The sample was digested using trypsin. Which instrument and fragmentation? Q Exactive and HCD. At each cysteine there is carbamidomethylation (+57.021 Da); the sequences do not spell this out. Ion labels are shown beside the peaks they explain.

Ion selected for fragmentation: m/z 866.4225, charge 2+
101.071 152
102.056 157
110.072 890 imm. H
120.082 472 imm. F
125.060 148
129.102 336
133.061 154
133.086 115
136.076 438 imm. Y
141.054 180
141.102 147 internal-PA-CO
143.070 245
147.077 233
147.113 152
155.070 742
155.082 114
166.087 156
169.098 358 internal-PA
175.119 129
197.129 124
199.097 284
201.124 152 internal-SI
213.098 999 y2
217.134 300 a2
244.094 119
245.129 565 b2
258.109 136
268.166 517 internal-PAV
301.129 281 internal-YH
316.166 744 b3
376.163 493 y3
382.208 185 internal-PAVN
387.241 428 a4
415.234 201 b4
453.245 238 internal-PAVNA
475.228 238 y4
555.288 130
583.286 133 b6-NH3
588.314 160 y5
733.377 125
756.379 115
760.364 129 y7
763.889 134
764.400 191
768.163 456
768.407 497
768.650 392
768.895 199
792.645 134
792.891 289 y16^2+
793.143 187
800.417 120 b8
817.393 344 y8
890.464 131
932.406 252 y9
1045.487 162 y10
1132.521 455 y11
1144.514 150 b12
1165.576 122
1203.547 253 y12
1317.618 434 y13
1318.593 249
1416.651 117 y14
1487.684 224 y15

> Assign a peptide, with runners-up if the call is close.
FPAVNASIDGGDIVYHG
How sure: almost certain